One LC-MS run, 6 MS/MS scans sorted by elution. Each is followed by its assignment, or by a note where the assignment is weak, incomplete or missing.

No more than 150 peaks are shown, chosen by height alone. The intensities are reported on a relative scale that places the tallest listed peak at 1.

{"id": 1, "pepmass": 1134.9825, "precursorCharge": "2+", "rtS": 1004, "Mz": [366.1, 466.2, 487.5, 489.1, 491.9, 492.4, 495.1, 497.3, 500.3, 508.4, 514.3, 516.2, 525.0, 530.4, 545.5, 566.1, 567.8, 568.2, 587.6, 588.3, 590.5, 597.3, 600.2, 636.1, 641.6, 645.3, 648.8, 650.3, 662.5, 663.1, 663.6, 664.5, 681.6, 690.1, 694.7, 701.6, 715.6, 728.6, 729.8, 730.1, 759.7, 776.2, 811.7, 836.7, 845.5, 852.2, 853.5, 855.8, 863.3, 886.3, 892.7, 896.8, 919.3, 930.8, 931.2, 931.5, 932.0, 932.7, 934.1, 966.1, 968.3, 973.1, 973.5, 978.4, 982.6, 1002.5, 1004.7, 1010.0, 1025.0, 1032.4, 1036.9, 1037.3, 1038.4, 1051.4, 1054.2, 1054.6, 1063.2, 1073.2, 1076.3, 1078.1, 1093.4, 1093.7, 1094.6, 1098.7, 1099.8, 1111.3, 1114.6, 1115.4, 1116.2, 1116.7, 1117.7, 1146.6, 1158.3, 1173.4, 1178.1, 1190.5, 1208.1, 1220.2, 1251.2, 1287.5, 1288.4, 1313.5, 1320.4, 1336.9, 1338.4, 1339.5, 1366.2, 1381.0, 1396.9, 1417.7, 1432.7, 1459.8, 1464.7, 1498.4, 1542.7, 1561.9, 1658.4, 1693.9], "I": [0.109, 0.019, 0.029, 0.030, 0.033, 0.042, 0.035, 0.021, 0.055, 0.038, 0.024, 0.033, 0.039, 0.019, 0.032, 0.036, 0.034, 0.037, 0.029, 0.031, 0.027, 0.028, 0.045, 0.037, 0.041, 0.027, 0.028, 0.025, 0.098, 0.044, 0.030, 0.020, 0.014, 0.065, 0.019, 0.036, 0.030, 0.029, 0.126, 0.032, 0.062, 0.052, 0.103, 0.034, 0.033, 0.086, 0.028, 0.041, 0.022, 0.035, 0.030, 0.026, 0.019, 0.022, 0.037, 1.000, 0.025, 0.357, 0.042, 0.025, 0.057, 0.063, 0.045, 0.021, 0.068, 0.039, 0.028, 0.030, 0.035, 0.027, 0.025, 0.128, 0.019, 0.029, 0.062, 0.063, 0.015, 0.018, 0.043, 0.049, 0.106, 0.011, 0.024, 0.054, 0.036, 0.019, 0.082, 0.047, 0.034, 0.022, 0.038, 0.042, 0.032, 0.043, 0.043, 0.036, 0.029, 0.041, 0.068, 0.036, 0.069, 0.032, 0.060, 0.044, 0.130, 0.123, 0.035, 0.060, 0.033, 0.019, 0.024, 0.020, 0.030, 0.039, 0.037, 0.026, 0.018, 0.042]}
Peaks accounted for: no ion series assigned
Possible identities: no peptide assigned

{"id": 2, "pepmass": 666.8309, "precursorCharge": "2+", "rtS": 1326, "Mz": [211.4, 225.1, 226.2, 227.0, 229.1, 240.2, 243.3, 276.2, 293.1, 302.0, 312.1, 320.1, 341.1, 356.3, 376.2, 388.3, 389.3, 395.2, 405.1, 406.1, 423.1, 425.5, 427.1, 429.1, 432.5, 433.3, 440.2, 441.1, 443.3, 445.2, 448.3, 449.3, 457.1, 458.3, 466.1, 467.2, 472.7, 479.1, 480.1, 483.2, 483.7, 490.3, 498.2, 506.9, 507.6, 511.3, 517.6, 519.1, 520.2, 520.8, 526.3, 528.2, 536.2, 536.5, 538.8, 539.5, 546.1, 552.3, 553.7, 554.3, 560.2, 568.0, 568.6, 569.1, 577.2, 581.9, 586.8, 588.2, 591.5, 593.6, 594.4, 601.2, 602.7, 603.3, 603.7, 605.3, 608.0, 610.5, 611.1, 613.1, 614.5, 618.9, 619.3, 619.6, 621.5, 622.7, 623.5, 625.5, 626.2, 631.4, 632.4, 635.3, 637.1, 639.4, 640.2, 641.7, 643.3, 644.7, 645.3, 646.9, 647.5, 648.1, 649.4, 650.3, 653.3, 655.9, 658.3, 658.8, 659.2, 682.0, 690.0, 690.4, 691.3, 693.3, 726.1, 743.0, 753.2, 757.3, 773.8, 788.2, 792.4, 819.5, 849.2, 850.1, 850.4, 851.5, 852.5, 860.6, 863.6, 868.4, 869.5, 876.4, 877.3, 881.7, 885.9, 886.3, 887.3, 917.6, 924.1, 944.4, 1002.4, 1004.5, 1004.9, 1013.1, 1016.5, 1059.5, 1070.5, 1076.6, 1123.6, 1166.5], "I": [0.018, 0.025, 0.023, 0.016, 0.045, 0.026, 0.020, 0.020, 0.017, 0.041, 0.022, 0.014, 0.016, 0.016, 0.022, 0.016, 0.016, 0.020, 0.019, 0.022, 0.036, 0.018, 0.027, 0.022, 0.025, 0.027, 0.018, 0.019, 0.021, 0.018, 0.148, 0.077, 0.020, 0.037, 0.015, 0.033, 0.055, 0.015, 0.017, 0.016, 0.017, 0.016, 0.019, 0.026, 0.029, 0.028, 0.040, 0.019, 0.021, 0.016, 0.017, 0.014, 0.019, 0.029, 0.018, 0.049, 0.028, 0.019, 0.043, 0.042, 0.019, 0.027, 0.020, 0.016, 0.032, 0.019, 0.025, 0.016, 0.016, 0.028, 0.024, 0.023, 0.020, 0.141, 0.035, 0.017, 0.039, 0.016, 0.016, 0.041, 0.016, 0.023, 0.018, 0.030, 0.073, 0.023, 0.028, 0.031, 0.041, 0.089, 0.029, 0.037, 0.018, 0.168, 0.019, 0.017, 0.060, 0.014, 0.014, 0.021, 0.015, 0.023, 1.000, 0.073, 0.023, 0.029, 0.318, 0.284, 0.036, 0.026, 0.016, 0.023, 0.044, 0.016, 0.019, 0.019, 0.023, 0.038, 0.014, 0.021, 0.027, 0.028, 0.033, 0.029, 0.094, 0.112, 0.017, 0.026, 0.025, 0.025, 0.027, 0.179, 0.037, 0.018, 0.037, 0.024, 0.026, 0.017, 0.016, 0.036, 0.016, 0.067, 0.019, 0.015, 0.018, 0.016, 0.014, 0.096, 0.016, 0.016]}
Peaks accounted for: no ion series assigned
Possible identities: none found

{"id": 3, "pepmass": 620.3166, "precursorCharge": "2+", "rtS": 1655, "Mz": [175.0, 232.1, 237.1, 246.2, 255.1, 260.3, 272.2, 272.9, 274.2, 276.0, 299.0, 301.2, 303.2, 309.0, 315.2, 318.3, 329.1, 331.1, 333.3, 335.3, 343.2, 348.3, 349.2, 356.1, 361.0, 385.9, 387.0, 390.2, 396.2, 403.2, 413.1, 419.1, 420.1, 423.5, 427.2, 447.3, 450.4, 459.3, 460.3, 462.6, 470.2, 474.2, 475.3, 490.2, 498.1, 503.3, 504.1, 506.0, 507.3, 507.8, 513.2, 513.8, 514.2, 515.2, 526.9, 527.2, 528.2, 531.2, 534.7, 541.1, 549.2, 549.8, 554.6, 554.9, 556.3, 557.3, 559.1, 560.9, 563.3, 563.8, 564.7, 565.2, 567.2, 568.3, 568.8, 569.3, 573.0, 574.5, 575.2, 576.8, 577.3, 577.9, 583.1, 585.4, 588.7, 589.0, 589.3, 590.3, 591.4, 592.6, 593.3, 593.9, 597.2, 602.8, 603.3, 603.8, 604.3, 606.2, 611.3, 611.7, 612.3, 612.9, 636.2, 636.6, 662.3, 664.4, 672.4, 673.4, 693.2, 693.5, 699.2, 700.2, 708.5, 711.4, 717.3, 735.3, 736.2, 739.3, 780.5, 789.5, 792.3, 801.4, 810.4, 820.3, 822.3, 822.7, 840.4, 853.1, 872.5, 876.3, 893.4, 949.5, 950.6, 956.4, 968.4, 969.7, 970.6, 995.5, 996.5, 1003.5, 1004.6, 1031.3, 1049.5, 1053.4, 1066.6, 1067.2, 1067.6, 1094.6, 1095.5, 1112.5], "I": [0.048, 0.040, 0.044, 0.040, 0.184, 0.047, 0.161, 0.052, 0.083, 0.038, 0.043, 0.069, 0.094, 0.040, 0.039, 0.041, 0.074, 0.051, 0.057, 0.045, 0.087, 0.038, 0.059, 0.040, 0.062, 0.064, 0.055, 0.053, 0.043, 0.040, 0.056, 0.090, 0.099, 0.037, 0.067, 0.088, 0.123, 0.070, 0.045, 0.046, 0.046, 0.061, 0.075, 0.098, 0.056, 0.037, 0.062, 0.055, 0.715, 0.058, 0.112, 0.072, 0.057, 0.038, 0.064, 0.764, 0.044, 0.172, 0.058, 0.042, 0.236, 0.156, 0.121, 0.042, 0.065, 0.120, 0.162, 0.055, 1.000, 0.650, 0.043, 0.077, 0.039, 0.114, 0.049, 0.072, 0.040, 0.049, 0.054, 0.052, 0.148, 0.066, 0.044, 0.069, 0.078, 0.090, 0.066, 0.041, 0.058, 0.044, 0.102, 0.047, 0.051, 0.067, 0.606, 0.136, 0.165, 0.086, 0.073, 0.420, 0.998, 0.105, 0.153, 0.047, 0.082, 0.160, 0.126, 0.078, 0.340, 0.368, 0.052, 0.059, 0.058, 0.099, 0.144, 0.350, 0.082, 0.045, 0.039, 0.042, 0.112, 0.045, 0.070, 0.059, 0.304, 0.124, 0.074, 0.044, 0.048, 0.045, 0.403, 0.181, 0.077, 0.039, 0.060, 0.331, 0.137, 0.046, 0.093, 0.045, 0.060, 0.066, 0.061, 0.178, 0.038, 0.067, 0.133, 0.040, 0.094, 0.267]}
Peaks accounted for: no ion series assigned
Possible identities: not identified

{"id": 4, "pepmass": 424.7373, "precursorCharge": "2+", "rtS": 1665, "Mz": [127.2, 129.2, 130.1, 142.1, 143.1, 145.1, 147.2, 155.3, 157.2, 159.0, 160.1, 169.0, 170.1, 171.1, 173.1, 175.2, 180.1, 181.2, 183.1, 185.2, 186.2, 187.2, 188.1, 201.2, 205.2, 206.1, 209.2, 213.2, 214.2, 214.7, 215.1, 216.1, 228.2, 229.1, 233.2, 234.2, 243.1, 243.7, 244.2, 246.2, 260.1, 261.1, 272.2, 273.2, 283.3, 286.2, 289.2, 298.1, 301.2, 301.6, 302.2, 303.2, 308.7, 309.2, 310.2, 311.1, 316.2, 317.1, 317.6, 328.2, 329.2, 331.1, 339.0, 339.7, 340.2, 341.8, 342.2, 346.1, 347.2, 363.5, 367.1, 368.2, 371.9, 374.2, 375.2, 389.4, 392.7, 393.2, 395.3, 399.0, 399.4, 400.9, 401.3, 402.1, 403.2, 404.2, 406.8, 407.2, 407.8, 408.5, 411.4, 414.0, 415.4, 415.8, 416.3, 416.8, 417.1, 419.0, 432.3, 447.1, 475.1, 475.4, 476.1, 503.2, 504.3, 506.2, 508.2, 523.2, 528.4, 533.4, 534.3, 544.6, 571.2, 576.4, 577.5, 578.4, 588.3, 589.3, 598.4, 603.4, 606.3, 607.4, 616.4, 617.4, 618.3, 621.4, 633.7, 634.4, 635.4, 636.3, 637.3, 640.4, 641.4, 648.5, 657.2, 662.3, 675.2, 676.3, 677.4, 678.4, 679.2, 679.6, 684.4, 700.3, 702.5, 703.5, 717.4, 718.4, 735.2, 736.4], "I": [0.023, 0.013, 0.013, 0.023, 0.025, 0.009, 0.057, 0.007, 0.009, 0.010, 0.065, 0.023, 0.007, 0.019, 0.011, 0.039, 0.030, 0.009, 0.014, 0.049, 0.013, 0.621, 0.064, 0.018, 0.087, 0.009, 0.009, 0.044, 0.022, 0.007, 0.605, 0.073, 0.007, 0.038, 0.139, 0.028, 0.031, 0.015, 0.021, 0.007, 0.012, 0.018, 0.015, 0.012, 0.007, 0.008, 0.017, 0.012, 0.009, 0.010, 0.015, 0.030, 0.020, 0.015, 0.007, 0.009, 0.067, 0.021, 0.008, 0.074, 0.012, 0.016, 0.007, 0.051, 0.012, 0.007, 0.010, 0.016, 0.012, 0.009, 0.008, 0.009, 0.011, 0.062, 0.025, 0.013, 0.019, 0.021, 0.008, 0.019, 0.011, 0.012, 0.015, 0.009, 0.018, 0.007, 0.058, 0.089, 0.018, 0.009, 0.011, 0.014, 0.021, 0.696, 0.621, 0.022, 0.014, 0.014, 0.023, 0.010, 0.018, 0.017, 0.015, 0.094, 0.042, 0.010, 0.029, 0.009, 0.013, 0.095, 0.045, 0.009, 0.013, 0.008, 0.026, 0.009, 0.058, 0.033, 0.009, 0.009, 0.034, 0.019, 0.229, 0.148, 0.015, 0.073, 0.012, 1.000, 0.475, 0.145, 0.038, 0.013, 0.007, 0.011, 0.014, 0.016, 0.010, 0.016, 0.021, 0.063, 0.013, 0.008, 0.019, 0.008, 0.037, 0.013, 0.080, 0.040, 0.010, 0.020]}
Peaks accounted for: 147.2 (y1), 432.3 (y4), 533.4 (y5), 634.4 (y6), 215.1 (b2), 316.2 (b3), 702.5 (b7), 616.4 (y6-H2O), 187.2 (a2), 415.8 (parent-H2O++), 534.3 (y5 M+1), 635.4 (y6 M+1), 703.5 (b7 M+1)
Possible identities:
* DVTTTAIK (confidence 85%)
Mass error: -5.9 ppm

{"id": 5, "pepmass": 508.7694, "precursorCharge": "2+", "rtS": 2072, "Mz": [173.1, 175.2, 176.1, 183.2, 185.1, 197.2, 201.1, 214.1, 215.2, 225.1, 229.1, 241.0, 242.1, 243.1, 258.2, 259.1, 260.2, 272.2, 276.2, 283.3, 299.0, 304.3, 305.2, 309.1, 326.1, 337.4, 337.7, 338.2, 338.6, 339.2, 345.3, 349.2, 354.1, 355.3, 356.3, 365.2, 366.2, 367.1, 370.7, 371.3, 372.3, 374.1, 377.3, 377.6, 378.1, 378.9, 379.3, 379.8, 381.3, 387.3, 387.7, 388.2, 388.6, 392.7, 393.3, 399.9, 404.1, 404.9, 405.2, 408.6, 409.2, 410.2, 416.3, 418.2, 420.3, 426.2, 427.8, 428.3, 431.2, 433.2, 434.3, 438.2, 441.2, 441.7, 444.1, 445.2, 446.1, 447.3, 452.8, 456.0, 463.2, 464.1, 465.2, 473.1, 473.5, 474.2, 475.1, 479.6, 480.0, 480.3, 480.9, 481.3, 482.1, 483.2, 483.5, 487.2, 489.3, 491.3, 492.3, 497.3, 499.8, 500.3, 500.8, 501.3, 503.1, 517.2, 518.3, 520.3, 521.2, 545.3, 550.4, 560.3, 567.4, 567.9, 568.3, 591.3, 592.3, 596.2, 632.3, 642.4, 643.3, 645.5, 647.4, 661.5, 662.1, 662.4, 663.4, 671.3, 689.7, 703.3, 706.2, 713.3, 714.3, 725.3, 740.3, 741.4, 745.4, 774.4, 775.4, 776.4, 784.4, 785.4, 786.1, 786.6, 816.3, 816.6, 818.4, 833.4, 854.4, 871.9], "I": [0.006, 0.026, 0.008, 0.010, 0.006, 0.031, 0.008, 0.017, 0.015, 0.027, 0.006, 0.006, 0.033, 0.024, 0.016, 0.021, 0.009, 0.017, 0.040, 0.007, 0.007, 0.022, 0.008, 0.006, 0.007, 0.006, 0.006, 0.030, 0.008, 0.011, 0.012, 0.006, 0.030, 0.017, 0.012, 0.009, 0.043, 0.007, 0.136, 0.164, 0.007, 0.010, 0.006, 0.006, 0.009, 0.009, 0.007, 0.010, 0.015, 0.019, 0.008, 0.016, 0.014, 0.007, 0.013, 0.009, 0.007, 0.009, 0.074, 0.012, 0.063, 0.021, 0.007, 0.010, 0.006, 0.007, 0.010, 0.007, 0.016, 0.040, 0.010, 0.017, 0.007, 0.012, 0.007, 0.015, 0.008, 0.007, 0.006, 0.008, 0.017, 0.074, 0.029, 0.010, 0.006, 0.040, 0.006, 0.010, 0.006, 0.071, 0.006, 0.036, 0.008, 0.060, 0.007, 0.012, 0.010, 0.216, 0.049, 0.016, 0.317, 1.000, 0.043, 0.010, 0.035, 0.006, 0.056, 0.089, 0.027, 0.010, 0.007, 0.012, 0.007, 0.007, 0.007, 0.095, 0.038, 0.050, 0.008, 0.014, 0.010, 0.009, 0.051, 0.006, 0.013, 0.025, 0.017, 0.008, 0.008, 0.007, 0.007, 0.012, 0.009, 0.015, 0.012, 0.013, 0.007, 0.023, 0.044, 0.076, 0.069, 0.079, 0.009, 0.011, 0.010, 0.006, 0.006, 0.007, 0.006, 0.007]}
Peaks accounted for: 175.2 (y1), 304.3 (y2), 433.2 (y3), 520.3 (y4), 591.3 (y5), 662.4 (y6), 775.4 (y7), 242.1 (b2), 225.1 (b2-NH3), 338.2 (b3-NH3), 409.2 (b4-NH3), 480.3 (b5-NH3), 499.8 (parent-H2O++), 410.2 (b4-NH3 M+1), 434.3 (y3 M+1), 521.2 (y4 M+1), 592.3 (y5 M+1)
Possible identities:
* QLLAASEER (confidence 98%)
Mass error: -5.5 ppm

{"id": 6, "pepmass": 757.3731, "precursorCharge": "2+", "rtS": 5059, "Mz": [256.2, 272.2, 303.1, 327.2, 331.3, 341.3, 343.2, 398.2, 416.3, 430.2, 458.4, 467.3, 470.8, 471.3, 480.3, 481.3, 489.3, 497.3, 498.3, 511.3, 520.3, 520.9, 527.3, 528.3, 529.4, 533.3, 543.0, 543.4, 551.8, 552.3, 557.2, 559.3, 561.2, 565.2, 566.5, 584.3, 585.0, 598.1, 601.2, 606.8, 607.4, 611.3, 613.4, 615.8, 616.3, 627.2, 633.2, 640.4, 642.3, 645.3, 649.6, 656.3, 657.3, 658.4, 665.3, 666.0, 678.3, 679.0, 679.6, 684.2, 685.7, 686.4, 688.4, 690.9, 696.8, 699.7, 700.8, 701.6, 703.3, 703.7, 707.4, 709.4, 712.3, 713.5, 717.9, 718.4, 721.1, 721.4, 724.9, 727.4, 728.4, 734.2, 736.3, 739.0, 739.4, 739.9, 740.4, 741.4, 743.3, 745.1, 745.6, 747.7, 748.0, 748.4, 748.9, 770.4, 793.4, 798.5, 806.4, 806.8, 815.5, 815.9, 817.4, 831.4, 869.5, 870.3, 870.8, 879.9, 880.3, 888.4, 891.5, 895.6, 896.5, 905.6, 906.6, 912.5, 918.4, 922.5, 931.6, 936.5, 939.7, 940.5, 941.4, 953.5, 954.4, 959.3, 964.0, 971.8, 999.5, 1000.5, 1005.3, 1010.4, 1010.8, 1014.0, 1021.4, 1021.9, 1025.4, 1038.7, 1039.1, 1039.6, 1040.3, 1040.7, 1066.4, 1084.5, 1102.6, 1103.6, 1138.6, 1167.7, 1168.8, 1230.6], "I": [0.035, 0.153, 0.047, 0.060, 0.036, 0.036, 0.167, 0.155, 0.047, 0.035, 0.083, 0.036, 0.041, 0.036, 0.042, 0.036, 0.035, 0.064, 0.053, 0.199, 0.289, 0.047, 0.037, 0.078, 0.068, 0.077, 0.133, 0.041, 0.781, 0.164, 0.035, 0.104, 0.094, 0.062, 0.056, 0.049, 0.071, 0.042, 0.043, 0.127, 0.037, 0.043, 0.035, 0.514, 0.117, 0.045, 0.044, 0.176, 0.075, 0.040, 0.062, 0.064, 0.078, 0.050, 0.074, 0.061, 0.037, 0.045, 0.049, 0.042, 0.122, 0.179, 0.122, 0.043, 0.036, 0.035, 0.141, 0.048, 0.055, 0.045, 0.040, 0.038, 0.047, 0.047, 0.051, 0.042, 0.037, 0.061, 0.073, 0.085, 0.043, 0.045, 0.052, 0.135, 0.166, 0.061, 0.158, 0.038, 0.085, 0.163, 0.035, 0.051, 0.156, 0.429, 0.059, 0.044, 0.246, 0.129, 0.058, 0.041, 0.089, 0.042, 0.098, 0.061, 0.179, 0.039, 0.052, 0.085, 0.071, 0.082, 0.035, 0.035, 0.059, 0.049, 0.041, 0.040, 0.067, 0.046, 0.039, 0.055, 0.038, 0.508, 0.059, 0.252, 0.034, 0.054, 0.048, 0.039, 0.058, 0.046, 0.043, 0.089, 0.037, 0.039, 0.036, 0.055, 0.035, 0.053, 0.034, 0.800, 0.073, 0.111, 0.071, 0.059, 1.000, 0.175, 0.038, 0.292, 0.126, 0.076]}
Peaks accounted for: 793.4 (y7), 953.5 (y8), 1167.7 (y10), 686.4 (y12++), 561.2 (b6), 721.4 (b7), 458.4 (y4-H2O), 272.2 (b3-H2O), 430.2 (b5-H2O), 543.4 (b6-H2O), 748.4 (parent-H2O++), 954.4 (y8 M+1), 1168.8 (y10 M+1)
Possible identities:
* AAFGTLC[+57.0215]PYGTLSR (confidence 90%)
Mass error: -5.2 ppm

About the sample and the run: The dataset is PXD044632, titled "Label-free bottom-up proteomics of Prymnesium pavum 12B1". Material from Prymnesium parvum was analysed. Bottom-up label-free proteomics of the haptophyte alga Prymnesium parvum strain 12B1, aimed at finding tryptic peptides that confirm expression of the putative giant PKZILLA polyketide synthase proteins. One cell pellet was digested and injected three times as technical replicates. Experimental condition: strain: 12B1; material: lyophilized cell pellet; extract: tryptic peptides (urea/SDS lysate). The digesting enzyme was trypsin. Mass spectrometer Orbitrap Fusion, fragmentation CID. Fragment masses are of low resolution, good to about 0.5 m/z.